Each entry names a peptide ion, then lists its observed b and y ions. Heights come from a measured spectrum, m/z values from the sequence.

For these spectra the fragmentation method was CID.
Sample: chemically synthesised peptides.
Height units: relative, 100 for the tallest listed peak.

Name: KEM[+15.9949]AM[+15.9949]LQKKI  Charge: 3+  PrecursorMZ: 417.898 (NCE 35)
132.102 7 "y1"
194.650 1 "y3++"
203.094 1 "b3++"
258.145 3 "b2"
258.679 3 "y4++"
260.197 7 "y2"
312.130 7 "b5++"
315.221 3 "y5++"
388.292 13 "y3"
405.180 1 "b3"
424.257 2 "y7++"
432.701 2 "b7++"
476.217 9 "b4"
496.749 6 "b8++"
516.350 8 "y4"
560.796 100 "b9++"
562.296 96 "y9++"
623.253 6 "b5"
629.434 8 "y5"
736.337 3 "b6"
776.470 1 "y6"
847.507 2 "y7"
864.395 4 "b7"
992.490 3 "b8"
994.542 1 "y8"

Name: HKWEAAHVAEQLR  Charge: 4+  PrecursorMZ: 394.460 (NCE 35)
144.605 1 "y2++"
175.119 2 "y1"
218.112 1 "b5+++"
226.624 1 "b3++"
266.161 1 "b2"
273.156 1 "y4++"
284.828 1 "y7+++"
287.477 5 "b7+++"
288.203 4 "y2"
291.145 1 "b4++"
308.507 2 "y8+++"
308.674 2 "y5++"
320.500 13 "b8+++"
326.664 1 "b5++"
332.186 1 "y9+++"
344.179 16 "b9+++"
358.208 5 "y6++"
362.182 1 "b6++"
387.193 5 "b10+++"
416.262 15 "y3"
426.738 1 "y7++"
429.879 1 "b11+++"
430.712 100 "b7++"
437.226 1 "y11+++"
452.240 1 "b3"
462.257 1 "y8++"
467.574 1 "b12+++"
479.925 10 "y12+++"
480.246 10 "b8++"
497.775 4 "y9++"
515.765 3 "b9++"
545.304 24 "y4"
562.296 1 "y10++"
580.286 3 "b10++"
581.283 1 "b4"
616.341 17 "y5"
644.315 1 "b11++"
652.320 1 "b5"
655.336 1 "y11++"
700.857 1 "b12++"
715.410 1 "y6"
719.383 1 "y12++"
723.357 2 "b6"
852.469 1 "y7"
860.416 1 "b7"
923.506 1 "y8"
959.485 1 "b8"

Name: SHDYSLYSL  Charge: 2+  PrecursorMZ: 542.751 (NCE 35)
219.134 48 "y2"
225.098 1 "b2"
252.098 1 "b4++"
295.614 1 "b5++"
340.125 1 "b3"
352.156 1 "b6++"
382.197 22 "y3"
433.688 9 "b7++"
477.204 66 "b8++"
495.281 3 "y4"
499.235 7 "y8++"
503.188 3 "b4"
582.313 2 "y5"
590.221 4 "b5"
703.305 31 "b6"
745.377 1 "y6"
860.404 1 "y7"
866.368 100 "b7"
953.400 33 "b8"

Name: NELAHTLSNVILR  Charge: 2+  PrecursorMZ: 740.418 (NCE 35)
244.093 11 "b2"
288.203 4 "y2"
351.219 1 "y6++"
357.177 28 "b3"
390.206 1 "b7++"
401.287 8 "y3"
428.214 10 "b4"
433.722 1 "b8++"
458.285 1 "y8++"
490.743 1 "b9++"
500.355 5 "y4"
526.814 34 "y9++"
540.278 1 "b10++"
562.333 12 "y10++"
565.273 24 "b5"
596.820 1 "b11++"
614.398 12 "y5"
618.875 37 "y11++"
653.362 1 "b12++"
666.321 24 "b6"
683.396 8 "y12++"
701.430 50 "y6"
779.405 10 "b7"
814.515 54 "y7"
866.437 5 "b8"
915.562 100 "y8"
980.480 3 "b9"
1052.621 93 "y9"
1079.548 9 "b10"
1123.658 44 "y10"
1192.632 8 "b11"
1236.742 5 "y11"
1305.716 8 "b12"
1365.785 1 "y12"

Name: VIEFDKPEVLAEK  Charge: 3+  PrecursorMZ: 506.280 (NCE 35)
147.113 1 "y1"
213.160 7 "b2"
230.642 1 "y4++"
276.155 1 "y2"
280.176 1 "y5++"
342.202 1 "b3"
347.193 1 "y3"
366.700 1 "b6++"
393.224 1 "y7++"
415.226 1 "b7++"
457.271 1 "y8++"
460.277 1 "y4"
479.748 1 "b8++"
489.271 1 "b4"
514.785 1 "y9++"
529.282 1 "b9++"
559.345 1 "y5"
585.824 1 "b10++"
588.319 6 "y10++"
604.298 1 "b5"
652.840 100 "y11++"
685.864 1 "b12++"
688.388 1 "y6"
709.382 3 "y12++"
732.393 1 "b6"
785.440 1 "y7"
829.445 1 "b7"
913.535 1 "y8"
958.488 1 "b8"
1028.562 1 "y9"
1057.556 1 "b9"

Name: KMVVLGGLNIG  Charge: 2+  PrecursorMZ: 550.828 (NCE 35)
189.123 4 "y2"
260.143 1 "b2"
286.185 1 "b5++"
303.166 3 "y3"
343.207 1 "b7++"
359.211 9 "b3"
399.749 1 "b8++"
416.250 3 "y4"
456.770 21 "b9++"
458.280 32 "b4"
473.272 2 "y5"
513.312 100 "b10++"
530.293 17 "y6"
571.364 33 "b5"
628.385 5 "b6"
643.377 18 "y7"
685.407 5 "b7"
742.446 9 "y8"
798.491 11 "b8"
841.514 1 "y9"
912.534 36 "b9"
972.555 1 "y10"
1025.618 1 "b10"

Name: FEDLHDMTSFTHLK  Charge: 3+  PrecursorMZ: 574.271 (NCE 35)
199.132 1 "y3++"
260.197 2 "y2"
277.118 10 "b2"
321.648 1 "b5++"
323.190 1 "y5++"
366.706 4 "y6++"
379.161 4 "b6++"
392.145 6 "b3"
397.256 3 "y3"
417.229 3 "y7++"
444.681 2 "b7++"
482.750 4 "y8++"
495.205 2 "b8++"
498.303 8 "y4"
505.229 2 "b4"
538.721 4 "b9++"
540.263 4 "y9++"
608.793 13 "y10++"
612.255 2 "b10++"
642.288 1 "b5"
645.372 10 "y5"
662.779 2 "b11++"
665.335 10 "y11++"
722.848 100 "y12++"
731.309 5 "b12++"
732.404 19 "y6"
757.315 6 "b6"
787.369 16 "y13++"
787.851 20 "b13++"
833.452 10 "y7"
888.356 4 "b7"
964.492 2 "y8"
989.403 2 "b8"
1076.435 2 "b9"
1079.519 2 "y9"
1223.504 1 "b10"
1324.551 1 "b11"

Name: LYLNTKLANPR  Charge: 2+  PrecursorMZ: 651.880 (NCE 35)
272.172 20 "y2"
277.155 28 "b2"
349.719 4 "y6++"
367.216 1 "b6++"
386.215 20 "y3"
390.239 8 "b3"
400.243 6 "y7++"
457.252 67 "y4"
457.264 67 "y8++"
459.276 5 "b8++"
504.282 28 "b4"
513.806 100 "y9++"
516.298 2 "b9++"
570.336 86 "y5"
595.338 38 "y10++"
605.329 7 "b5"
698.431 41 "y6"
733.424 7 "b6"
799.478 47 "y7"
846.508 15 "b7"
913.521 48 "y8"
917.545 15 "b8"
1026.605 28 "y9"
1031.588 15 "b9"
1128.641 5 "b10"
1189.669 2 "y10"

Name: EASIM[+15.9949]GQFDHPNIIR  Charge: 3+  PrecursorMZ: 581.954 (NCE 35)
175.119 1 "y1"
201.087 1 "b2"
201.147 1 "y3++"
258.169 1 "y4++"
288.119 1 "b3"
288.203 1 "y2"
306.695 1 "y5++"
375.224 3 "y6++"
401.203 1 "b4"
401.287 1 "y3"
432.738 3 "y7++"
506.272 18 "y8++"
515.330 32 "y4"
548.238 3 "b5"
566.740 3 "b10++"
570.301 23 "y9++"
598.812 100 "y10++"
605.260 1 "b6"
612.383 2 "y5"
615.266 1 "b11++"
672.288 70 "b12++"
672.330 70 "y11++"
728.830 6 "b13++"
728.872 6 "y12++"
733.319 1 "b7"
749.442 2 "y6"
772.388 16 "y13++"
785.372 1 "b14++"
807.906 1 "y14++"
864.469 1 "y7"
880.387 1 "b8"
995.414 1 "b9"
1011.537 1 "y8"
1132.473 1 "b10"
1229.526 1 "b11"
1343.568 1 "b12"
1343.652 1 "y11"

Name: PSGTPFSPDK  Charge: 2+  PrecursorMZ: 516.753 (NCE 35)
147.113 1 "y1"
185.092 11 "b2"
242.114 4 "b3"
262.140 2 "y2"
297.150 2 "y5++"
343.161 28 "b4"
345.676 2 "y6++"
359.193 14 "y3"
396.200 1 "y7++"
424.711 1 "y8++"
440.214 1 "b5"
446.225 9 "y4"
468.227 1 "y9++"
587.282 3 "b6"
593.293 3 "y5"
674.314 3 "b7"
690.346 100 "y6"
771.367 1 "b8"
791.393 6 "y7"
848.415 47 "y8"
886.394 22 "b9"
935.447 37 "y9"

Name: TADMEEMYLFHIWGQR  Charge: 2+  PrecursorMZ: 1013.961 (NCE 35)
288.119 1 "b3"
303.178 2 "y2"
360.199 11 "y3"
419.159 1 "b4"
546.278 46 "y4"
548.202 3 "b5"
610.322 2 "y9++"
659.362 60 "y5"
675.842 4 "y10++"
677.245 12 "b6"
684.784 4 "b11++"
740.364 8 "y11++"
741.326 5 "b12++"
796.421 89 "y6"
804.885 9 "y12++"
808.285 12 "b7"
834.365 4 "b13++"
862.876 6 "b14++"
870.405 48 "y13++"
926.905 7 "b15++"
927.919 23 "y14++"
943.490 100 "y7"
963.437 7 "y15++"
971.349 26 "b8"
1056.574 67 "y8"
1084.433 14 "b9"
1219.637 63 "y9"
1231.501 12 "b10"
1350.678 36 "y10"
1368.560 28 "b11"
1479.720 17 "y11"
1481.644 54 "b12"
1608.763 10 "y12"
1667.723 15 "b13"
1724.745 3 "b14"
1739.803 3 "y13"
1852.803 7 "b15"
1854.830 3 "y14"

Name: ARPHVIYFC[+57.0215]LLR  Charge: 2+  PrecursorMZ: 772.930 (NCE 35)
228.146 10 "b2"
288.203 2 "y2"
325.198 1 "b3"
337.708 2 "b6++"
401.287 7 "y3"
419.240 5 "b7++"
436.228 3 "y6++"
462.257 4 "b4"
492.770 7 "y7++"
492.774 7 "b8++"
542.305 3 "y8++"
561.318 13 "y4"
561.326 13 "b5"
572.790 8 "b9++"
610.834 7 "y9++"
629.332 9 "b10++"
659.360 23 "y10++"
674.410 17 "b6"
685.874 3 "b11++"
708.386 21 "y5"
737.411 17 "y11++"
837.473 9 "b7"
871.449 18 "y6"
984.534 47 "y7"
984.541 47 "b8"
1083.602 25 "y8"
1144.572 6 "b9"
1220.661 3 "y9"
1257.656 13 "b10"
1317.714 100 "y10"
1370.740 20 "b11"

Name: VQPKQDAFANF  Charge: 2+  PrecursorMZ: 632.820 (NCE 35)
228.134 26 "b2"
280.129 9 "y2"
291.174 1 "b5++"
325.187 1 "b3"
351.166 5 "y3"
384.206 1 "b7++"
453.282 1 "b4"
457.740 2 "b8++"
470.730 1 "y8++"
493.259 4 "b9++"
498.235 5 "y4"
519.256 40 "y9++"
550.280 18 "b10++"
569.272 2 "y5"
581.341 2 "b5"
583.285 3 "y10++"
684.299 1 "y6"
696.367 3 "b6"
767.405 7 "b7"
812.357 1 "y7"
914.473 10 "b8"
940.452 1 "y8"
985.510 16 "b9"
1037.505 100 "y9"
1099.553 1 "b10"
1165.564 1 "y10"

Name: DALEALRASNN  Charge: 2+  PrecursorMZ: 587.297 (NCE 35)
187.071 7 "b2"
247.104 34 "y2"
281.141 1 "y5++"
300.155 24 "b3"
334.136 22 "y3"
337.683 1 "y6++"
373.201 1 "y7++"
385.214 3 "b7++"
405.173 52 "y4"
420.732 2 "b8++"
429.198 30 "b4"
437.723 4 "y8++"
464.248 7 "b9++"
494.265 45 "y9++"
500.235 39 "b5"
521.270 12 "b10++"
529.783 8 "y10++"
561.274 85 "y5"
613.319 54 "b6"
674.358 51 "y6"
745.395 62 "y7"
769.420 98 "b7"
840.457 65 "b8"
874.438 47 "y8"
927.489 100 "b9"
987.522 3 "y9"
1041.532 45 "b10"
1058.559 1 "y10"